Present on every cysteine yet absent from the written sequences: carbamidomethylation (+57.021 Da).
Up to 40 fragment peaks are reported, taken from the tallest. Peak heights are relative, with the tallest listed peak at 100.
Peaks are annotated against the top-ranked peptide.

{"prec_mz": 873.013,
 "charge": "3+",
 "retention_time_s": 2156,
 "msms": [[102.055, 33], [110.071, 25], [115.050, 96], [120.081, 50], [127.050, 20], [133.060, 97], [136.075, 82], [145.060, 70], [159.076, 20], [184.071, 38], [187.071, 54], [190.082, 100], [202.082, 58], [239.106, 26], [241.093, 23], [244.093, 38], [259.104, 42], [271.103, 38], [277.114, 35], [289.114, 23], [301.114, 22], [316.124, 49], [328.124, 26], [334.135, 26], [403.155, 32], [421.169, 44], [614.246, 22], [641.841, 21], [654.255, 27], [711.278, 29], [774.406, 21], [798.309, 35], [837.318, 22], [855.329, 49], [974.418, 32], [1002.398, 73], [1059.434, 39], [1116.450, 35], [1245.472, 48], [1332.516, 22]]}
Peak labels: 133.060 y2 +GG, 190.082 y3 +G, 277.114 y4 +S, 334.135 y5 +G, 421.169 y6 +S, 115.050 b2 +GG, 202.082 b3 +S, 259.104 b4 +G, 316.124 b5 +G, 403.155 b6 +S, 654.255 b9 +HGG, 711.278 b10 +G, 798.309 b11 +S, 855.329 b12 +G, 1002.398 b13 +F, 1059.434 b14 +G, 1116.450 b15 +G, 1245.472 b16 +E, 1332.516 b17 +S, 184.071 b3-H2O, 241.093 b4-H2O, 837.318 b12-H2O, 614.246 b16-H2O++, 127.050 int(GS-H2O), 145.060 int(GS), 159.076 int(AS), 187.071 int(GE), 244.093 int(GGE), 289.114 int(SGGS), 301.114 int(GGGE), 102.055 imm. E, 110.071 imm. H, 120.081 imm. F, 136.075 imm. Y
Sequences that fit: {"GGSGGSHGGGSGFGGESGGSYGGGEEASGSGGG": "99%"}
PTMs: none
Elemental formula: C101H145N35O48
Calculated monoisotopic mass: 2615.9981 Da
Explained intensity: 90%
Cleavages seen: 19 of 32
Source protein: Keratin, type I cytoskeletal 9 (KRT9, P35527)
Location: 580-612
Protein's organism: Homo sapiens
Residues whose order the peaks leave open: H7-G9, G18-A27

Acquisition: Species: Homo sapiens. Experimental condition: material: breast tumour tissue (FFPE) spiked with super-SILAC mix. Frag. method: HCD.